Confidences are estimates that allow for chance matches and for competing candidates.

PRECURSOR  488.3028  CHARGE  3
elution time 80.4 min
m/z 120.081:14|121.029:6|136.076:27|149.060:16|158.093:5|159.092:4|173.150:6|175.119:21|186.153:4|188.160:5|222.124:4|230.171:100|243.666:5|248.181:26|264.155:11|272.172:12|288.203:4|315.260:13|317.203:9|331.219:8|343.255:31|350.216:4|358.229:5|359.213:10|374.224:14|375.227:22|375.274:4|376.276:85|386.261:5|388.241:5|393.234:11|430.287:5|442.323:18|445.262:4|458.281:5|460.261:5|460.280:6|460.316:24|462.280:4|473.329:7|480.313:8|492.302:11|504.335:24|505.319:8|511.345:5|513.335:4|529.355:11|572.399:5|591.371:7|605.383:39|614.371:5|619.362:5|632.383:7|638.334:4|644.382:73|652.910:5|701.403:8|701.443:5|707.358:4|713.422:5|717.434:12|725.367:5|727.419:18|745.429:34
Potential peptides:
1. [TMT6plex]-LVSDTITQK[TMT6plex], 99%
Chemical formula: C59[13C]8H117N13[15N]2O20
Monoisotopic mass: 1461.8808 Da
Matched intensity: 53%
From protein: Dystonin (Dst, Q91ZU6)
Position in protein: 5633-5641
Taxon: Mus musculus
Precursor neutral mass: 1461.887 Da
Fragment matches:
y(1) +K[TMT6plex]	376.276
y(2) +Q	504.335
y(3) +T	605.383
b(1) +[TMT6plex]-L	343.255
b(2) +V	442.323
b(3) +S	529.355
b(4) +D	644.382
b(5) +T	745.429
y(4)-NH3	701.443
b(3)-H2O	511.345
b(5)-H2O	727.419
a(1)	315.260
a(5)	717.434
intact tag	230.171

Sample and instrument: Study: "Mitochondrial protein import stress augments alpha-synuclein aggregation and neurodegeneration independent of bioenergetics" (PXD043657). The sample analysed here came from Mus musculus. The sample: material: spinal cord, Triton X-100 insoluble fraction; extract: 0.5% Triton X-100 insoluble fraction. Enzymatic digestion was performed using trypsin. MS/MS acquired on Orbitrap Fusion Lumos.